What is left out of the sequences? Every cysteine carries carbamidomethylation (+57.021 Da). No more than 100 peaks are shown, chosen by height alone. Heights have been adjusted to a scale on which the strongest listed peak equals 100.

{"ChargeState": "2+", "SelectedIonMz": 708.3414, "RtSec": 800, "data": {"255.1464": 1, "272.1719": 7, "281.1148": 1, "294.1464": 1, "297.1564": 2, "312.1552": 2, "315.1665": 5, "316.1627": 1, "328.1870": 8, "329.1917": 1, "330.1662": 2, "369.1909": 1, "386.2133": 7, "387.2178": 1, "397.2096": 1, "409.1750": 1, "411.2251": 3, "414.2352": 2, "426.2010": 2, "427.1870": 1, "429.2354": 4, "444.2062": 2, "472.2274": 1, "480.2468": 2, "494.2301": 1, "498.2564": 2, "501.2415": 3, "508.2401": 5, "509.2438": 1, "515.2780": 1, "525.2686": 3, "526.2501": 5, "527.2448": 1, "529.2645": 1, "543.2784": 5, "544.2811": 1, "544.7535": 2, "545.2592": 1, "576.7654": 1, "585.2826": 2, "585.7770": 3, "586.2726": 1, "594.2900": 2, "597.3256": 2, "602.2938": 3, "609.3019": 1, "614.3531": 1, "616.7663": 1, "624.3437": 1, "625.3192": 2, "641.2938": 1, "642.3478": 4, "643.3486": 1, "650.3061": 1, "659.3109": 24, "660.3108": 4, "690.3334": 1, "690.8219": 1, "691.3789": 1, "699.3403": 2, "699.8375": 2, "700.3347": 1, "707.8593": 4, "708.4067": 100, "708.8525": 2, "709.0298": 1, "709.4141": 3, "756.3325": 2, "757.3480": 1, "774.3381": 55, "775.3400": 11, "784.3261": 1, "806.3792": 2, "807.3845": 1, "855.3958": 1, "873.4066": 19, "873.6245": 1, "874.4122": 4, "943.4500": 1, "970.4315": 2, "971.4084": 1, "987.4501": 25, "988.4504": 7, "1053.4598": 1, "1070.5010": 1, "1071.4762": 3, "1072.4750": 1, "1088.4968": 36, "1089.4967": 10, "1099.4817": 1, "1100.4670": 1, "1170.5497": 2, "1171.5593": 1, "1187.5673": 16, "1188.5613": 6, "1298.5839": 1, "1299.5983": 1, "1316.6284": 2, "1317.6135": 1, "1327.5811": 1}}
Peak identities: 255.15 (y(2)-17); 272.17 (y(2)); 297.16 (int VTN-18); 312.16 (int EVT-18); 315.17 (int VTN); 328.19 (b(3)); 329.19 (b(3) iso1); 330.17 (int EVT); 369.19 (y(3)-17); 386.21 (y(3)); 387.22 (y(3) iso1); 411.23 (b(4)-18); 414.24 (int VTNV); 429.24 (b(4)); 444.21 (int EVTN); 494.23 (y(9)^2); 501.24 (y(4)); 525.27 (b(5)-18); 526.25 (b(5)-17); 543.28 (b(5)); 544.28 (b(5) iso1); 544.75 (y(10)^2); 545.26 (y(10)^2 iso1); 585.28 (y(11)-18^2); 585.78 (y(11)-17^2); 594.29 (y(11)^2); 602.29 (y(5)); 614.35 (a(6)); 625.32 (b(6)-17); 642.35 (b(6)); 643.35 (b(6) iso1); 659.31 (y(6)); 660.31 (y(6) iso1); 699.34 (prec-18^2); 699.84 (prec-18^2 iso1); 700.33 (prec-18^2 iso2); 756.33 (y(7)-18); 774.34 (y(7)); 775.34 (y(7) iso1); 855.40 (y(8)-18); 873.41 (y(8)); 874.41 (y(8) iso1); 970.43 (y(9)-17); 987.45 (y(9)); 988.45 (y(9) iso1); 1071.48 (y(10)-17); 1072.48 (y(10)-17 iso1); 1088.50 (y(10)); 1089.50 (y(10) iso1); 1170.55 (y(11)-17); 1171.56 (y(11)-17 iso1); 1187.57 (y(11)); 1188.56 (y(11) iso1)
Peptide matches:
* VEVTNVDGTDNPR - 0.99
Formula: C57H94N18O24
Error: -0.4 ppm
Cleavages seen: 10 of 12
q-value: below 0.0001
From protein: Peptidase, M4 (Thermolysin) family (MXAN_2754, Q1D8Q2)
Location: 210-222
Organism: Myxococcus xanthus
Observed mass: 1414.668 Da
Residues whose order the peaks leave open: V1-E2, P12-R13

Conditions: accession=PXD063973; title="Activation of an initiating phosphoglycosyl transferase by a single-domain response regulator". Derived from Myxococcus xanthus DK 1622. Sample details: strain: DK1622 background; material: cells. Proteins were proteolysed with trypsin. For these measurements the instrument was Orbitrap Exploris 480 and fragmentation was done by HCD.